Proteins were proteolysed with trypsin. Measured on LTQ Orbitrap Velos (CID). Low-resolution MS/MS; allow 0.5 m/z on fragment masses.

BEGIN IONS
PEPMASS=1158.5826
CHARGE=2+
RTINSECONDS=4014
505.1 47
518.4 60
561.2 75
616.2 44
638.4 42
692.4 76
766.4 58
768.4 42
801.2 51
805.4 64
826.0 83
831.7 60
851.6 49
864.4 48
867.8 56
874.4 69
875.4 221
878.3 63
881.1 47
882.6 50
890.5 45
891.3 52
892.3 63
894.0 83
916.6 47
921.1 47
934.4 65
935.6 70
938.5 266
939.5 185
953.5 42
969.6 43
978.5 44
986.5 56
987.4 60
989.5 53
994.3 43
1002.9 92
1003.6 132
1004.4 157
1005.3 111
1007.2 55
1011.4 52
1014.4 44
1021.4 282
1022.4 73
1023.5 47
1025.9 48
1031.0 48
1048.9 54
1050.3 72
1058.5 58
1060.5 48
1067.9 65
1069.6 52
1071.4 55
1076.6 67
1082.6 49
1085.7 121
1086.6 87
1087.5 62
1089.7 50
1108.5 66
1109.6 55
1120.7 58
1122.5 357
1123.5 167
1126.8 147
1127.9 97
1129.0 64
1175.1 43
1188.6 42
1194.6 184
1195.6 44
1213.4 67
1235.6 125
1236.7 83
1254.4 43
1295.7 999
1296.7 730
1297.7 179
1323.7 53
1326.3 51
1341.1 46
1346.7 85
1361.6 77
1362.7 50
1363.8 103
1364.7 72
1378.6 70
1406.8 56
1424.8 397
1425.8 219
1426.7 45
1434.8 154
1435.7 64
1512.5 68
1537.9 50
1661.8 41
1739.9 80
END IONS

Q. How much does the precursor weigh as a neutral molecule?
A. Computed: 2315.151 Da. Method: (m/z − 1.00728) × 2.

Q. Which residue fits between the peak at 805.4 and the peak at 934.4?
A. It works out to 129.0, which fits glutamate (E) (residue mass 129.0).

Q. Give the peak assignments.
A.
* 692.4 = y6
* 766.4 = b9-NH3
* 805.4 = y7
* 864.4 = b10-H2O
* 882.6 = b10
* 934.4 = y8
* 953.5 = b11
* 1002.9 = y19++
* 1004.4 = y9-NH3
* 1005.3 = y9-NH3 M+1
* 1021.4 = y9
* 1022.4 = y9 M+1
* 1031.0 = y20++
* 1122.5 = y10
* 1123.5 = y10 M+1
* 1194.6 = b13
* 1195.6 = b13 M+1
* 1235.6 = y11
* 1236.7 = y11 M+1
* 1295.7 = b14
* 1296.7 = b14 M+1
* 1346.7 = y12-NH3
* 1363.8 = y12
* 1434.8 = y13
* 1435.7 = y13 M+1
* 1661.8 = y15
* 1739.9 = b18

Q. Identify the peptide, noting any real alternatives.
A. AAIGAAEAQVAQLTSEIDDSSLR (confidence 99%)

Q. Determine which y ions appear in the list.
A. y6, y7, y8, y9, y10, y11, y12, y13, y15, y19 and y20.

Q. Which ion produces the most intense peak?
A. The peak at m/z 1295.7 belongs to b14, i.e. the first 14 residues (AAIGAAEAQVAQLT), charge 1+.